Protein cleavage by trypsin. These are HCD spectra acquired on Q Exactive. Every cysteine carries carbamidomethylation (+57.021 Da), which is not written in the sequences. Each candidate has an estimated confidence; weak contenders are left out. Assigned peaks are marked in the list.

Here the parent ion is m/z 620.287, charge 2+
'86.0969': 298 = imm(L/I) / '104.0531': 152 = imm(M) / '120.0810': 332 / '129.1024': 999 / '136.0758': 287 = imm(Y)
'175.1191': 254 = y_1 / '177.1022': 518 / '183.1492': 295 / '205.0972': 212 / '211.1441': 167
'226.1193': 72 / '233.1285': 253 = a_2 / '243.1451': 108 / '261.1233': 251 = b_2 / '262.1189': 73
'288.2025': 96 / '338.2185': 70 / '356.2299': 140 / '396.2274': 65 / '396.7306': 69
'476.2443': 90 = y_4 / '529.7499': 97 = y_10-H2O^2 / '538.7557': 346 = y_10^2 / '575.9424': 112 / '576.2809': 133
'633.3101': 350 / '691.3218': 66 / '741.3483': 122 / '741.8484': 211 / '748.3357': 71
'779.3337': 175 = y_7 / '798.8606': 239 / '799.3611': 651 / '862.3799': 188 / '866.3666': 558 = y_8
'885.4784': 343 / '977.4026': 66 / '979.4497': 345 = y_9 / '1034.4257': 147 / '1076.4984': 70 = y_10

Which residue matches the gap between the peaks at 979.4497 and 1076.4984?
The spacing comes out at 97.0487. That corresponds to proline (P), residue mass 97.0528.

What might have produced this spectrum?
#1 YPLSGMDEATR (prob. 0.99)

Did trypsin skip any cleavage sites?
Count: 0.